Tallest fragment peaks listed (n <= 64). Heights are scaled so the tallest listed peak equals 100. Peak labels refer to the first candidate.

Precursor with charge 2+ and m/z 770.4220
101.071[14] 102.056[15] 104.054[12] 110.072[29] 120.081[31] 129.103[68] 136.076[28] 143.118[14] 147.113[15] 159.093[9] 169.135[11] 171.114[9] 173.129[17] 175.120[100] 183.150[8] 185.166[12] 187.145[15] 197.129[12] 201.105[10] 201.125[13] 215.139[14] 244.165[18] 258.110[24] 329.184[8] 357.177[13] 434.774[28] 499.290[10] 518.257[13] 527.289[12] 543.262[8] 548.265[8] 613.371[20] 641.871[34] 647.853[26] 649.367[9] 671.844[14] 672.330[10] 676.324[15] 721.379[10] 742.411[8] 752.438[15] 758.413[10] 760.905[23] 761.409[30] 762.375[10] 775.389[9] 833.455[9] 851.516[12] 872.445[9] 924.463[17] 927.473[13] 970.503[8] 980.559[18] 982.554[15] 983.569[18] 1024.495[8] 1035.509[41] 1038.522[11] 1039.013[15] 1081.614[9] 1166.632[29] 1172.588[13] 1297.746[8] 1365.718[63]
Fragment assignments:
mz,ion
175.12,y1
613.37,y5
434.77,y7^2
499.29,y8^2
641.87,y10^2
258.11,b3
357.18,b4
543.26,b5
927.47,b8
1365.72,b12
752.44,y6-17
851.52,y7-17
980.56,y8-17
1166.63,y9-17
101.07,a2
329.18,a4
761.41,parent-18^2
102.06,immonium E
159.09,immonium W
Assignment: AGEVWEVRPLLDR 99%
PTMs: none | Formula: C69H110N20O20 | Precursor mass error: +5.8 ppm | Cleavages seen: 6 of 12 | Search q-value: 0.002

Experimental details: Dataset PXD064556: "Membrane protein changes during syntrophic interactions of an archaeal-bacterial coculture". The study covers Nitratidesulfovibrio vulgaris str. Hildenborough and Methanococcus maripaludis S2. Experimental condition: material: whole cells; medium: CCMA medium, anaerobic, 37 °C; time: stationary phase. Digested with trypsin. Precursors were fragmented using HCD; instrument: Orbitrap Exploris 480.